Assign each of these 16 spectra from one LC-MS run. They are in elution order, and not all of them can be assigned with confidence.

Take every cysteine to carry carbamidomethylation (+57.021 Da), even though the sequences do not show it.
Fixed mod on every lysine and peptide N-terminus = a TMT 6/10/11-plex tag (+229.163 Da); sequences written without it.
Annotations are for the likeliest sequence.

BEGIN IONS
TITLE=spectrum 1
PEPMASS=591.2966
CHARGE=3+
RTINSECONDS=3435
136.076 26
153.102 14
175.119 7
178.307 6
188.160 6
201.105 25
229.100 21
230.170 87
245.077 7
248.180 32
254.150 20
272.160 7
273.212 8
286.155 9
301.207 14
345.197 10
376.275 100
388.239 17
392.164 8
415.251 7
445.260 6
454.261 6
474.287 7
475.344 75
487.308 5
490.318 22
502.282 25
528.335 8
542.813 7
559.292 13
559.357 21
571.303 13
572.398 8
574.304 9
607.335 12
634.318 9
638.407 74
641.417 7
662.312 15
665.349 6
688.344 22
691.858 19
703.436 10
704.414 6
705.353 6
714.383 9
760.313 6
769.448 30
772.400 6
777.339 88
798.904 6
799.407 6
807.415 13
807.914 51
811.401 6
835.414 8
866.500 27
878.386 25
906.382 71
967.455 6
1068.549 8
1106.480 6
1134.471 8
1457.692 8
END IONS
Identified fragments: y1 (376.275); y2 (475.344); y3 (638.407); y4 (769.448); y5 (866.500); b1 (301.207); b2 (388.239); b3 (502.282); b4 (662.312); b5 (777.339); b6 (906.382); b8 (1134.471); b5-NH3 (760.313); a1 (273.212); a3 (474.287); a4 (634.318); a6 (878.386); a8 (1106.480); int. PM-CO (201.105); int. PM (229.100); int. DE (245.077); int. PMY (392.164); imm. Y (136.076); intact tag (230.170)
Candidate sequences: {"ASNCDEPMYVK": "99%"}
Formula: C70[13C]8H124N16[15N]2O24S2 | Calculated monoisotopic mass: 1770.8686 Da | Precursor mass error: -0.4 ppm | Species: Mus musculus

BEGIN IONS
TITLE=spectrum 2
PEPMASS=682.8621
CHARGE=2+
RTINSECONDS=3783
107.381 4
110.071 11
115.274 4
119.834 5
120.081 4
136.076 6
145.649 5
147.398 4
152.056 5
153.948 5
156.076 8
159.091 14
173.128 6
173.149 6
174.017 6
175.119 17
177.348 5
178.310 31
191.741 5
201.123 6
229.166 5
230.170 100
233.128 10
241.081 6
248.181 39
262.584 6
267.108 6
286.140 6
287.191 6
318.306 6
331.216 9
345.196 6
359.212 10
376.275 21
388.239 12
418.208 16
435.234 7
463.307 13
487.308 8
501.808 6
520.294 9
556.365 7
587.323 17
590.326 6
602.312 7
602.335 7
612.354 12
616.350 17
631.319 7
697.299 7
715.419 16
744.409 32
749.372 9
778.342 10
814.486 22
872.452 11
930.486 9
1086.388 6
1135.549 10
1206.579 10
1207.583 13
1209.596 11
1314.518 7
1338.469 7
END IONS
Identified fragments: y1 (175.119); y3 (435.234); y5 (749.372); b1 (331.216); b2 (388.239); b3 (487.308); b4 (616.350); b5 (744.409); b6 (930.486); y3-NH3 (418.208); int. GVE (286.140); imm. Y (136.076); imm. W (159.091); intact tag (230.170)
Candidate sequences: {"TGVEQWPYR": "99%"}
Formula: C60[13C]4H94N15[15N]O17 | Calculated monoisotopic mass: 1363.7087 Da | Precursor mass error: +0.7 ppm | Species: Mus musculus

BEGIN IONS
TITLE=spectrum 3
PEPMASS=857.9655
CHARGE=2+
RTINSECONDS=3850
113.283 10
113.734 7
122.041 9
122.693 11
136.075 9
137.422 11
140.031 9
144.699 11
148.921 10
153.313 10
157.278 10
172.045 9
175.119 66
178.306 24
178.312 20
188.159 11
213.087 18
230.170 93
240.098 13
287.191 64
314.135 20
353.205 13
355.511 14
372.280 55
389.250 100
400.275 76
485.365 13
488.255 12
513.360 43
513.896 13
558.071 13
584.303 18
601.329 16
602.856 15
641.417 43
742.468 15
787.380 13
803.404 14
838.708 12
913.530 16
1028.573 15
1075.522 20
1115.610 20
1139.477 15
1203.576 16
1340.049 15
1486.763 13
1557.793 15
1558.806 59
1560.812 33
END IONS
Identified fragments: y1 (175.119); y3 (389.250); y5 (601.329); b1 (287.191); b2 (400.275); b3 (513.360); b4 (641.417); b5 (742.468); b7 (913.530); y5-NH3 (584.303); a2 (372.280); a3 (485.365); int. PD (213.087); int. PDT (314.135); intact tag (230.170)
Candidate sequences: {"GLLQTNGNSPDTLR": "99%"}
Formula: C69[13C]4H124N21[15N]O25 | Calculated monoisotopic mass: 1713.9213 Da | Precursor mass error: -2.8 ppm | Species: Mus musculus

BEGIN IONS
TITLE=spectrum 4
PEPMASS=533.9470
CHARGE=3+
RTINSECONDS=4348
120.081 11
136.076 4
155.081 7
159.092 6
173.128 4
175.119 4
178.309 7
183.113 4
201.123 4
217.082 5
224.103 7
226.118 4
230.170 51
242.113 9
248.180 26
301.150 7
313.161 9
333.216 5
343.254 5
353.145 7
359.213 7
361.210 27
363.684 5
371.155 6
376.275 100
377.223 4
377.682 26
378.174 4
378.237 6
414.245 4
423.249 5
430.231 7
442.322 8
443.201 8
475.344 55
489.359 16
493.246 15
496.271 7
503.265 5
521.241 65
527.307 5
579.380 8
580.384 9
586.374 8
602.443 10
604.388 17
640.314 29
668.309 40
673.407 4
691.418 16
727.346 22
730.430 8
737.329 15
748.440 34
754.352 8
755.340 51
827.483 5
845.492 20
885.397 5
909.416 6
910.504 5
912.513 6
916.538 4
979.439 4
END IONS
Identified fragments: y1 (376.275); y2 (475.344); y3 (604.388); y4 (691.418); y5 (748.440); y6 (845.492); y6 2+ (423.249); b1 (361.210); b2 (521.241); b3 (668.309); b4 (755.340); b6 (909.416); y3-H2O (586.374); y4-H2O (673.407); y5-H2O (730.430); y6-H2O (827.483); y6-H2O 2+ (414.245); b4-H2O (737.329); a1 (333.216); a2 (493.246); a3 (640.314); a4 (727.346); int. PG (155.081); int. SE (217.082); int. SPG-H2O (224.103); int. SPG (242.113); int. PGSE (371.155); imm. F (120.081); intact tag (230.170)
Candidate sequences: {"MCFSPGSEVK": "99%"}
Formula: C64[13C]8H116N14[15N]2O20S2 | Calculated monoisotopic mass: 1598.8202 Da | Precursor mass error: -0.7 ppm | Species: Mus musculus

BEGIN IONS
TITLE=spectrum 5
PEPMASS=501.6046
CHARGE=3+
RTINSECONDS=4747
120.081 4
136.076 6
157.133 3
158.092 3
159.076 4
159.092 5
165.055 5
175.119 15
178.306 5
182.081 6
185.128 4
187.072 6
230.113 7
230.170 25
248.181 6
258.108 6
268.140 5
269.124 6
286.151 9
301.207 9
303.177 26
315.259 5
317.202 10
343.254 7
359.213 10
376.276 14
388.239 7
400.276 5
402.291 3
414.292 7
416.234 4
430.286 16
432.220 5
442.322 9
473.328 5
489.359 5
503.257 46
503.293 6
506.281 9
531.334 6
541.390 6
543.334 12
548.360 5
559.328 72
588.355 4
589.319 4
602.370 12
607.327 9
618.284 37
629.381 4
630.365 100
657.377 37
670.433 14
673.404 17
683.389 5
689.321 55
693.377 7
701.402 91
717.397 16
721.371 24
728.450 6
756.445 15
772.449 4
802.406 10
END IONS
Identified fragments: y1 (175.119); y2 (303.177); y3 (432.220); y4 (503.257); y5 (618.284); y6 (689.321); y7 (802.406); b1 (317.202); b2 (430.286); b3 (559.328); b4 (630.365); b5 (701.402); y1-NH3 (158.092); y2-NH3 (286.151); b5-H2O (683.389); a2 (402.291); a3 (531.334); a4 (602.370); a5 (673.404); int. AI-CO (157.133); int. AD-CO (159.076); int. AI (185.128); int. AD (187.072); int. EQ-CO (230.113); int. EQ (258.108); intact tag (230.170)
Candidate sequences: {"SLEAAIADAEQR": "99%"}
Formula: C60[13C]4H108N17[15N]O23 | Calculated monoisotopic mass: 1501.7939 Da | Precursor mass error: -1.3 ppm | Species: Mus musculus

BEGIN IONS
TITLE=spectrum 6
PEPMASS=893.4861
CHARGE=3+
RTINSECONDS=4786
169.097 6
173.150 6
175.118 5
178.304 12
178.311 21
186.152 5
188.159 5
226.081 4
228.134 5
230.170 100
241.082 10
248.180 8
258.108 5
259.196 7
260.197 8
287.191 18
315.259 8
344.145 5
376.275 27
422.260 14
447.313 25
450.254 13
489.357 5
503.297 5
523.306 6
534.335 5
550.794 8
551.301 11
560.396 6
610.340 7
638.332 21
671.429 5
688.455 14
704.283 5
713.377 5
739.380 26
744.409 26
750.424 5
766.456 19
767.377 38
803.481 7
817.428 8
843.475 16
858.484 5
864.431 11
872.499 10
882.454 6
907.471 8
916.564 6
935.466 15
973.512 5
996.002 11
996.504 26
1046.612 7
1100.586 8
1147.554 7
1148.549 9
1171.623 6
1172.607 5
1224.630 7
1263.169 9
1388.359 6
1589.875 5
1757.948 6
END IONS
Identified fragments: y1 (376.275); y2 (447.313); y3 (560.396); y4 (688.455); y5 (803.481); y6 (916.564); y7 2+ (523.306); y9 2+ (766.456); y11 2+ (872.499); b1 (287.191); b2 (450.254); b3 (551.301); b4 (638.332); b5 (767.377); b6 (864.431); b7 (935.466); b9 (1147.554); b11 2+ (817.428); b14 2+ (996.002); y4-NH3 (671.429); a1 (259.196); a2 (422.260); a4 (610.340); a5 (739.380); a7 (907.471); int. PA (169.097); intact tag (230.170); b14 2+ isotope (996.504); b9 isotope (1148.549)
Candidate sequences: {"GYTSEPAPDKEELDQLAK": "99%"}
Formula: C110[13C]12H195N24[15N]3O39 | Calculated monoisotopic mass: 2677.4419 Da | Precursor mass error: -2.0 ppm | Species: Mus musculus

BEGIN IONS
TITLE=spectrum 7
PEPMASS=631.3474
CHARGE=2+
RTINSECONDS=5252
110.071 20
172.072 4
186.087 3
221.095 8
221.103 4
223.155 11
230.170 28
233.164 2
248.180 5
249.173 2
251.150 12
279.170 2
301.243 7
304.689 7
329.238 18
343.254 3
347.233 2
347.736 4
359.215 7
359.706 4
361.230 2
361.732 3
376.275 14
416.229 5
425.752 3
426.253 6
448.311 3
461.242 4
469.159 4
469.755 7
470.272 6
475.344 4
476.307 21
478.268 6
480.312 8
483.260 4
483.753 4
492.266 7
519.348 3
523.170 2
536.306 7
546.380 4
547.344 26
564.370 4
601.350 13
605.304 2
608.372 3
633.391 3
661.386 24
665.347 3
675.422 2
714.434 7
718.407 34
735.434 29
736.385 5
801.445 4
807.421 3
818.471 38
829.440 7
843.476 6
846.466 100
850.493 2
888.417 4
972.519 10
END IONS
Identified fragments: y2 (279.170); y3 (416.229); b1 (329.238); b2 (476.307); b3 (547.344); b4 (661.386); b5 (718.407); b6 (846.466); b7 2+ (492.266); b6-NH3 (829.440); b7-H2O 2+ (483.260); b7-NH3 2+ (483.753); a1 (301.243); a2 (448.311); a3 (519.348); a4 (633.391); a6 (818.471); int. NG (172.072); int. AN (186.087); int. HL-CO (223.155); int. HL (251.150); imm. H (110.071); intact tag (230.170)
Candidate sequences: {"VFANGQHLF": "99%"}
Formula: C57[13C]4H89N14[15N]O14 | Calculated monoisotopic mass: 1260.6818 Da | Precursor mass error: -1.2 ppm | Species: Mus musculus

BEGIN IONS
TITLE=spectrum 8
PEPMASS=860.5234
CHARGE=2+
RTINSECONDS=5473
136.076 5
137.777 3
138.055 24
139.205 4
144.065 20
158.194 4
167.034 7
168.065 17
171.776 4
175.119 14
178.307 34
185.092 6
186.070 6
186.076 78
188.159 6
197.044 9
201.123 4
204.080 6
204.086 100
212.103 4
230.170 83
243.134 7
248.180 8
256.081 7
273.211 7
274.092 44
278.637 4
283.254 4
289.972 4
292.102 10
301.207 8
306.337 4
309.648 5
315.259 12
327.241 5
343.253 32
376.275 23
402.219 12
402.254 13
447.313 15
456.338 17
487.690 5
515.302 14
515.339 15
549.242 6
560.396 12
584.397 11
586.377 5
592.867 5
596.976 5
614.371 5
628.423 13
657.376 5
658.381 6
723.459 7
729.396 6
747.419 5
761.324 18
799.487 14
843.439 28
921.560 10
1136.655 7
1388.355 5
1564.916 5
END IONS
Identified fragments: y1 (376.275); y2 (447.313); y3 (560.396); y4 (723.459); y6 (921.560); y8 (1136.655); b1 (343.253); b2 (456.338); b3 (584.397); b5 (799.487); a1 (315.259); imm. Y (136.076); intact tag (230.170)
Candidate sequences: {"LLQTNPTYLAK": "99%"}
Formula: C74[13C]8H136N16[15N]2O21 | Calculated monoisotopic mass: 1719.0337 Da | Precursor mass error: -0.8 ppm | Species: Mus musculus

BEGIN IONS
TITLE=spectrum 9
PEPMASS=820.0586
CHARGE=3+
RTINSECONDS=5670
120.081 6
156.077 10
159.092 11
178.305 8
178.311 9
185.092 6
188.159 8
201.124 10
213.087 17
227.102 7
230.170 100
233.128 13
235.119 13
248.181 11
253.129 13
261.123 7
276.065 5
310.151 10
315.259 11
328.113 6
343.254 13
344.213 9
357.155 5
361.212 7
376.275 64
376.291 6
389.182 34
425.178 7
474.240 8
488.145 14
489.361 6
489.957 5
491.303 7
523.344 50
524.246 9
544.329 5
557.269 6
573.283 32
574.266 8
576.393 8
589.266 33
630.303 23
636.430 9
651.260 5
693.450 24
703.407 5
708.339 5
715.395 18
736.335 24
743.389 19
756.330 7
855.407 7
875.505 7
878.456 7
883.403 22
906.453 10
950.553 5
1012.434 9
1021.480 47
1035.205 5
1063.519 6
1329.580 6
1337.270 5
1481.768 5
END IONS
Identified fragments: y1 (376.275); y2 (523.344); y3 (636.430); y4 (693.450); y6 (950.553); b1 (344.213); b3 (573.283); b4 (630.303); b5 (743.389); b6 (906.453); b7 (1021.480); a5 (715.395); a6 (878.456); int. DPD (328.113); int. DPDC (488.145); imm. F (120.081); intact tag (230.170)
Candidate sequences: {"NNDGLYDPDCDEQGLFK": "99%"}
Formula: C100[13C]8H162N24[15N]2O37S | Calculated monoisotopic mass: 2457.1524 Da | Precursor mass error: +0.6 ppm | Species: Mus musculus

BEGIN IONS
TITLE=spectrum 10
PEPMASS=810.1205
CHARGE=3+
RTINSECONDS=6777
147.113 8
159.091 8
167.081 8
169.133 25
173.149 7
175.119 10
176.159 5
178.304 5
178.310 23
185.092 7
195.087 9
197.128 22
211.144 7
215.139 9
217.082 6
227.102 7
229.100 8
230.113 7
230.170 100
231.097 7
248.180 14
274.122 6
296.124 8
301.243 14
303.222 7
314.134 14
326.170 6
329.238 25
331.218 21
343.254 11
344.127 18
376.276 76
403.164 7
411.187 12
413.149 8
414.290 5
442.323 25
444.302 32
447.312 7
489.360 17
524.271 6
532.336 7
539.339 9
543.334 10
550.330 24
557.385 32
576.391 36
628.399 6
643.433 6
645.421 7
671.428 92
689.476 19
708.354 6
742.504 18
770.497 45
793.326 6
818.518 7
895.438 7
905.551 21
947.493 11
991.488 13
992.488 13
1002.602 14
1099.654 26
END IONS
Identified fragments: y1 (376.276); y2 (489.360); y3 (576.391); y4 (689.476); y5 (818.518); y6 (905.551); y7 (1002.602); y8 (1099.654); y8 2+ (550.330); b1 (331.218); b2 (444.302); b3 (557.385); b4 (671.428); b5 (770.497); a1 (303.222); a4 (643.433); a5 (742.504); int. PS-H2O (167.081); int. VP-CO (169.133); int. PS (185.092); int. VP (197.128); int. SE (217.082); int. EP (227.102); int. PM (229.100); int. SEP-H2O (296.124); int. SEP (314.134); int. PMD (344.127); int. SEPP (411.187); int. PPSEI (524.271); intact tag (230.170)
Candidate sequences: {"TLINVPMDSEPPSEISLK": "99%"}
Formula: C102[13C]8H184N22[15N]2O34S | Calculated monoisotopic mass: 2427.3337 Da | Precursor mass error: +2.5 ppm | Species: Mus musculus

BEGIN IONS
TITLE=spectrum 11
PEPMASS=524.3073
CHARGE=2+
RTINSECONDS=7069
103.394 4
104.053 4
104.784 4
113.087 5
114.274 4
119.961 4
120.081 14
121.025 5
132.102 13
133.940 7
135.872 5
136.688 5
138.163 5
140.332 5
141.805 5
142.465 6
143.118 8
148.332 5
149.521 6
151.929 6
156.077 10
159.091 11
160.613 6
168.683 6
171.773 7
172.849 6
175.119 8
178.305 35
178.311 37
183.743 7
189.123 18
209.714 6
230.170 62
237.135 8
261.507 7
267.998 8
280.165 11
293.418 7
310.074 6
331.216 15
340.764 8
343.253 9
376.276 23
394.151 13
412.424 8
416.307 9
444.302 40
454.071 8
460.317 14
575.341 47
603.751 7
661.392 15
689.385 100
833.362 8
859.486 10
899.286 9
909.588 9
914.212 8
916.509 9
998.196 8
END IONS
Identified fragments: y1 (132.102); y2 (189.123); b1 (331.216); b2 (444.302); b3 (575.341); b4 (689.385); b6 (859.486); b7 (916.509); a2 (416.307); a4 (661.392); imm. M (104.053); intact tag (230.170)
Candidate sequences: {"TLMNLGGL": "98%"}
Formula: C43[13C]4H83N10[15N]O13S | Calculated monoisotopic mass: 1046.5997 Da | Precursor mass error: +0.3 ppm | Species: Mus musculus

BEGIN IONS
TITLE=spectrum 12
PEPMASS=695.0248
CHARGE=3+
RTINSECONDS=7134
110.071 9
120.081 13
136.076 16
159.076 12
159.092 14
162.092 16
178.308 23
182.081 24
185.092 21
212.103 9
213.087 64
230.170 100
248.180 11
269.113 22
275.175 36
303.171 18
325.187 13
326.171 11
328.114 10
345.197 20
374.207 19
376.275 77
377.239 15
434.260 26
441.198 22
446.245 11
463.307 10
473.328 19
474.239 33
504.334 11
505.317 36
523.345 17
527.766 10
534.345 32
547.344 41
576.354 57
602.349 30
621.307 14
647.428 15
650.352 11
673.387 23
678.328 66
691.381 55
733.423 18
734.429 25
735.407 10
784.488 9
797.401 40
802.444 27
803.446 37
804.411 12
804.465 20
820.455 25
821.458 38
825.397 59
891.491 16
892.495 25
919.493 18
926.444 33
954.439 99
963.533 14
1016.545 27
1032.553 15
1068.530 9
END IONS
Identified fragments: y1 (376.275); y2 (505.317); y3 (576.354); y4 (691.381); y5 (804.465); y6 (919.493); y7 (1016.545); b1 (345.197); b2 (474.239); b3 (621.307); b4 (678.328); b5 (825.397); b6 (954.439); a2 (446.245); a5 (797.401); a6 (926.444); int. IPD (326.171); int. PDID (441.198); imm. F (120.081); intact tag (230.170)
Candidate sequences: {"DEFGFEIPDIDAEK": "99%"}
Formula: C89[13C]8H145N17[15N]2O31 | Calculated monoisotopic mass: 2082.0563 Da | Precursor mass error: -1.8 ppm | Species: Mus musculus

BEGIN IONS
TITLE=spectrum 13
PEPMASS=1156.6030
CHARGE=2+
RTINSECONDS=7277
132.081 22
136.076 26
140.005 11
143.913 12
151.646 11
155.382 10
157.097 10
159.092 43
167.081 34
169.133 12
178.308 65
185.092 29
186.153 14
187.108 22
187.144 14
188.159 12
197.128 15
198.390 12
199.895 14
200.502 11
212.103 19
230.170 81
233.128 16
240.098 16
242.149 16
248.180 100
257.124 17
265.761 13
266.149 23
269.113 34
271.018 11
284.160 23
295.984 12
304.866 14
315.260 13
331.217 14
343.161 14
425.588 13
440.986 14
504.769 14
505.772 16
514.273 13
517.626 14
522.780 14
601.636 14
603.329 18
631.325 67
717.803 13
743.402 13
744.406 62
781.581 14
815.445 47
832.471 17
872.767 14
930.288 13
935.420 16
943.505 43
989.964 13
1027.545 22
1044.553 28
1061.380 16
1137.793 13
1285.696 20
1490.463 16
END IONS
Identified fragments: y2 (269.113); b1 (331.217); b4 (631.325); b5 (744.406); b6 (815.445); b7 (943.505); b8 (1044.553); b10 (1285.696); a4 (603.329); int. PSV-H2O (266.149); int. PSV (284.160); imm. Y (136.076); intact tag (230.170)
Candidate sequences: {"TNGELAQTLQQAYLPSVSY": "80%"}

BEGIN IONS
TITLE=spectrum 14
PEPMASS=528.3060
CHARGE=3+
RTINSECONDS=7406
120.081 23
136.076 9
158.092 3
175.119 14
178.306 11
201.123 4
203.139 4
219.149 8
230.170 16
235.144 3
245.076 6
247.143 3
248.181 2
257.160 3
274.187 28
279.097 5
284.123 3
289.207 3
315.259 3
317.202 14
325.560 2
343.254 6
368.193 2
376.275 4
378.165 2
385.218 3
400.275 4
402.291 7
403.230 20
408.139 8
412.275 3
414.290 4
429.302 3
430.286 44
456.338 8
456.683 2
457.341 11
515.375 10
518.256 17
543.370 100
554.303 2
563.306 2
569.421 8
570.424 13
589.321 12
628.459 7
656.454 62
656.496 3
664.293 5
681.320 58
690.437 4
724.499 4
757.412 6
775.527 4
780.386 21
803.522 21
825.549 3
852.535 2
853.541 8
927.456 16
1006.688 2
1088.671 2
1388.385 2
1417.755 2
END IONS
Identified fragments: y1 (175.119); y2 (274.187); y3 (403.230); y4 (518.256); y5 (681.320); y6 (780.386); y7 (927.456); b1 (317.202); b2 (430.286); b3 (543.370); b4 (656.454); b5 (803.522); y1-NH3 (158.092); y2-NH3 (257.160); y3-H2O (385.218); y5-NH3 (664.293); b2-H2O (412.275); a1 (289.207); a2 (402.291); a3 (515.375); a4 (628.459); a5 (775.527); int. FV-CO (219.149); int. DE (245.076); int. FV (247.143); int. YD (279.097); int. VYD (378.165); int. YDE (408.139); imm. F (120.081); imm. Y (136.076); intact tag (230.170)
Candidate sequences: {"SLLIFVYDEVR": "99%"}
Formula: C72[13C]4H120N15[15N]O20 | Calculated monoisotopic mass: 1581.8969 Da | Precursor mass error: -0.5 ppm | Species: Mus musculus

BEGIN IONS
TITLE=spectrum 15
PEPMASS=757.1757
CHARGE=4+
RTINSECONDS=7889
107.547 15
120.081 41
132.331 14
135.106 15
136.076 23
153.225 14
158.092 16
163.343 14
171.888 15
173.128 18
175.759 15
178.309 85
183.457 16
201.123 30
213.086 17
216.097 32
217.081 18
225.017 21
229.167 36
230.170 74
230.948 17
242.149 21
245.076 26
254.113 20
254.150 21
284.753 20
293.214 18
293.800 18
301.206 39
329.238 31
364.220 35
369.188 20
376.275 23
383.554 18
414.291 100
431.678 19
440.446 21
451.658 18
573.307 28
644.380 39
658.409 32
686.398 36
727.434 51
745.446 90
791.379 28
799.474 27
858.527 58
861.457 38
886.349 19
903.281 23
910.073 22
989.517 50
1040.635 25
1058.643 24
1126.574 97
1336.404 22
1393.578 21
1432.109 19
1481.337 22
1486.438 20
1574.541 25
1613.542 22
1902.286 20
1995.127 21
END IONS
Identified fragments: y8 (861.457); y9 (989.517); y10 (1126.574); b1 (301.206); b2 (414.291); b4 (658.409); b5 (745.446); b6 (858.527); b8 (1058.643); y1-NH3 (158.092); y3-NH3 (369.188); b5-H2O (727.434); b8-H2O (1040.635); imm. F (120.081); imm. Y (136.076); intact tag (230.170)
Candidate sequences: {"ALPFSLISMLVTQGLVHQGYLAANPR": "90%"}
Formula: C136[13C]4H226N35[15N]O36S | Calculated monoisotopic mass: 3024.6786 Da | Precursor mass error: -1.6 ppm | Species: Mus musculus

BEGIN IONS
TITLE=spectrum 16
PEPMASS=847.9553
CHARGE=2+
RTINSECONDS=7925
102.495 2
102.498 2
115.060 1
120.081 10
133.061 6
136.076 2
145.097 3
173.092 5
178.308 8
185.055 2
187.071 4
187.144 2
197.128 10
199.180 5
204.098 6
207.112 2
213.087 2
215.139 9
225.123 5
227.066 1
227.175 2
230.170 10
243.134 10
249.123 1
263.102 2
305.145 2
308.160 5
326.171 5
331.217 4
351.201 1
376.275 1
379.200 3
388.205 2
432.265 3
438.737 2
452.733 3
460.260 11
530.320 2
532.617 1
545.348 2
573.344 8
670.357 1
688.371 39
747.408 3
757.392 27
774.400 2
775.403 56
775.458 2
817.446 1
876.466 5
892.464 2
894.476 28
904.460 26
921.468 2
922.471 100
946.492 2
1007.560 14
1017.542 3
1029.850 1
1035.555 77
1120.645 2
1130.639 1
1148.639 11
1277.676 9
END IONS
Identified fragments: y1 (133.061); y2 (204.098); y3 (305.145); b1 (331.217); b2 (460.260); b3 (573.344); b4 (688.371); b5 (775.403); b6 (922.471); b7 (1035.555); b8 (1148.639); b9 (1277.676); y2-NH3 (187.071); b4-H2O (670.357); b5-H2O (757.392); b6-H2O (904.460); b7-H2O (1017.542); b8-H2O (1130.639); a2 (432.265); a3 (545.348); a5 (747.408); a6 (894.476); a7 (1007.560); a8 (1120.645); int. TA-CO (145.097); int. TA (173.092); int. IT-CO (187.144); int. IT-H2O (197.128); int. LI-CO (199.180); int. IT (215.139); int. EL-H2O (225.123); int. LI (227.175); int. EL (243.134); imm. F (120.081); intact tag (230.170)
Candidate sequences: {"TELDSFLIEITAN": "99%"}
Formula: C73[13C]4H124N15[15N]O26 | Calculated monoisotopic mass: 1693.8977 Da | Precursor mass error: -1.0 ppm | Species: Mus musculus

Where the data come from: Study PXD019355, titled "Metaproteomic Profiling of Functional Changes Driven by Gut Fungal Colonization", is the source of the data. In terms of species, the sample is from Mus musculus. Gnotobiotic mice were colonized with a bacterial consortium, a fungal consortium, both, or kept germ-free to study how gut fungi change the host proteome. Jejunal tissue was analysed with TMT 6-plex labelling, with several samples mixed in each run. Conditions of this sample: material: jejunal tissue. The proteins were cleaved with trypsin. Instrument = Orbitrap Fusion Lumos; fragmentation = HCD.